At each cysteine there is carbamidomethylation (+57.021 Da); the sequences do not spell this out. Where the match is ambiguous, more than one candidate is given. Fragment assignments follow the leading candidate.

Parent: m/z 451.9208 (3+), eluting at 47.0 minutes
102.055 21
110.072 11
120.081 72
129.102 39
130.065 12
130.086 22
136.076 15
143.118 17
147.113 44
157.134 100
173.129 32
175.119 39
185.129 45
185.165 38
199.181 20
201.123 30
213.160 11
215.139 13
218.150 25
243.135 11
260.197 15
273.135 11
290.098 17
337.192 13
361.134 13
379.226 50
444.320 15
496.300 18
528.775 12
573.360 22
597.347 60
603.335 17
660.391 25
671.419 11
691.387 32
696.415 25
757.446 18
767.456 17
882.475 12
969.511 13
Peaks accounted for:
| m/z | ion |
|---|---|
| 175.119 | y(1) |
| 496.300 | y(4) |
| 597.347 | y(5) |
| 696.415 | y(6) |
| 767.456 | y(7) |
| 882.475 | y(8) |
| 969.511 | y(9) |
| 528.775 | y(10)(2+) |
| 185.129 | b(2) |
| 157.134 | a(2) |
| 290.098 | SSD internal |
| 361.134 | SSDA internal |
| 110.072 | H immonium |
Best match: ALLSSDAVTAHIR
Confidence in the match: very high, 99%
Mods: none | Monoisotopic mass: 1352.7412 Da | Error: -0.5 ppm | Matched intensity: 37% | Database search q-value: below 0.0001 | Protein: Phosphotransferase (MXAN_1290, Q1DCS6) | Location: 6-18 | Species: Myxococcus xanthus | Residues the ladder does not order: A1-L2, A10-I12

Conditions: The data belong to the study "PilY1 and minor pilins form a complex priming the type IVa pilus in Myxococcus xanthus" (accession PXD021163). This one is from Myxococcus xanthus DK 1622. The digest was prepared with trypsin. Acquired on Q Exactive.